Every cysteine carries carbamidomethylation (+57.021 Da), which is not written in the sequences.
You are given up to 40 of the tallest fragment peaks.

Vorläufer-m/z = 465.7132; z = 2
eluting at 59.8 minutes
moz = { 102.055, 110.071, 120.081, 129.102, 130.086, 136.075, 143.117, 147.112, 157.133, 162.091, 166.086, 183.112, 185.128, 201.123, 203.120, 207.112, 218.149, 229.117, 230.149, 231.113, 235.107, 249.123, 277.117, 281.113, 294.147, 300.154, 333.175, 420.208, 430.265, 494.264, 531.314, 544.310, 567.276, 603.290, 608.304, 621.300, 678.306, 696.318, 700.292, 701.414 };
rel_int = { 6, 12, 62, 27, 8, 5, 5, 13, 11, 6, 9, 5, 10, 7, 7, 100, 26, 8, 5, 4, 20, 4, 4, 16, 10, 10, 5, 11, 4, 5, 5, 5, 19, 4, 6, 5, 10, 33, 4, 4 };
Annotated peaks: 102.055 -> Imm-E | 120.081 -> Imm-F | 129.102 -> y1-H2O | 130.086 -> y1-NH3 | 147.112 -> y1 | 201.123 -> y2-NH3 | 207.112 -> a2 | 218.149 -> y2 | 235.107 -> b2 | 249.123 -> int FE-CO | 277.117 -> int FE | 333.175 -> y3 | 420.208 -> y4 | 567.276 -> y5 | 678.306 -> y6-H2O | 696.318 -> y6
Sequence: SFEFSDAK - 99%
PTMs: none
Monoisotopic mass: 929.4131 Da
Mass error: -1.3 ppm
Explained intensity: 68%
Organism: Homo sapiens

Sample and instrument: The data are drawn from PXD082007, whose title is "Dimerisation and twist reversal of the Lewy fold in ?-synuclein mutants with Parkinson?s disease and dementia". The sample material stems from Homo sapiens. Enzyme: trypsin. Fragmentation was carried out by HCD.